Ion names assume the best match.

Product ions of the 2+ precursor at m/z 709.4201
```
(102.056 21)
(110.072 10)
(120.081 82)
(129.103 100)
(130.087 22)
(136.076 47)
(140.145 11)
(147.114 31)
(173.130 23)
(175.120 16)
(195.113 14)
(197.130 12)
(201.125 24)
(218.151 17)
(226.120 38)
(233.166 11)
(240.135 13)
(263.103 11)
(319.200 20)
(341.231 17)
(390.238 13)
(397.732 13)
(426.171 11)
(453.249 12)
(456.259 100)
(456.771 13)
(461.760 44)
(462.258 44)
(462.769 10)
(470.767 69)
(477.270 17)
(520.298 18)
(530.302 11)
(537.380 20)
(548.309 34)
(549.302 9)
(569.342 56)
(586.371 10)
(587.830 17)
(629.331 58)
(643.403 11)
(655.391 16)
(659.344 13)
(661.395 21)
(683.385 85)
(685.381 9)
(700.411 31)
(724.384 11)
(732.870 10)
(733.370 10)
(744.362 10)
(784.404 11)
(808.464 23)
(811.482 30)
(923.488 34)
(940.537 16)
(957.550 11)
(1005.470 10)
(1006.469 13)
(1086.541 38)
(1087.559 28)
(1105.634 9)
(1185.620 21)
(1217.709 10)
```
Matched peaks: 120.081 = imm. F, 173.130 = a2, 175.120 = y1, 201.125 = b2, 470.767 = y8-NH3++, 530.302 = y4, 548.309 = b5, 700.411 = p-H2O++, 940.537 = y8-NH3, 957.550 = y8, 1217.709 = y10
First choice: TVIFSNLINQLR (prob. 0.85); alternatively none of these (prob. 0.15)
Modified residues: none
Formula: C64H108N18O18
Precursor mass error: +11.8 ppm
Share of listed intensity explained: 20%
Protein: Putative ATP-dependent helicase IRC3 (IRC3, Q06683)
Location: 66-77
Protein's organism: Saccharomyces cerevisiae
Neutral mass: 1416.826 Da
Further peaks fit a co-eluting peptide: RAIDLNKEVYDFLASATAK [z=3] - 147.114 = y1, 218.151 = y2, 319.200 = y3, 341.231 = b3, 390.238 = y4, 456.259 = b4, 477.270 = y5, 569.342 = b5, 661.395 = y7, 683.385 = b6, 808.464 = y8, 811.482 = b7, 923.488 = y9, 1185.620 = y11

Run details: The sample was prepared from Saccharomyces cerevisiae. The digest was prepared with trypsin. Which fragmentation method? HCD.